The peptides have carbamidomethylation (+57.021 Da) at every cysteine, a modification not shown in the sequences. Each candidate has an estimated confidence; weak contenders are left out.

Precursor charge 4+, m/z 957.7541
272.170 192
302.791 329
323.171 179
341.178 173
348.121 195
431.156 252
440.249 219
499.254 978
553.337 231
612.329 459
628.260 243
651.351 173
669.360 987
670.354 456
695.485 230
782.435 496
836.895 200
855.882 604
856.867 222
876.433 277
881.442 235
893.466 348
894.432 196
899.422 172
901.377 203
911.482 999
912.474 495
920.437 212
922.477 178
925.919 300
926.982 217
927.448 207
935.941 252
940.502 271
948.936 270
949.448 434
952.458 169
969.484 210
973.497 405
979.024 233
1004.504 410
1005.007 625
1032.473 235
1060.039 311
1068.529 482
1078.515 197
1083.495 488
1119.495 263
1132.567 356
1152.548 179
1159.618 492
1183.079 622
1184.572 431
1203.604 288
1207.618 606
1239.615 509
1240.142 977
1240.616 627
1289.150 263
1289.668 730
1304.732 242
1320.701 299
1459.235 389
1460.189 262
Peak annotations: internal PGSV 341.178 | internal PGSVV 440.249 | b6 499.254 | b7 612.329 | b8-H2O 651.351 | b8 669.360 | b9 782.435 | b10-H2O 893.466 | b10 911.482 | y17^2 1004.504 | y17^2 iso1 1005.007 | y18-NH3^2 1060.039 | y18^2 1068.529 | y19^2 1132.567 | y10 1159.618 | y20^2 1183.079 | y21^2 1239.615 | y22^2 1289.150 | y26^2 1459.235
First choice: [+26.0157]-IGTSGGIGLEPGSVVITQQAVNECFKPEFEQIVLGK
Estimated confidence: outside chance, 30%
Other possibilities: -
Measured neutral mass: 3826.987 Da

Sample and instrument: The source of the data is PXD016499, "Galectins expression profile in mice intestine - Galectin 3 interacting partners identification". Taxonomy: Mus musculus. Experimental condition: strain: C57BL/6; material: jejunum enterocytes. Cleavage enzyme: trypsin. Peptides were fragmented with HCD.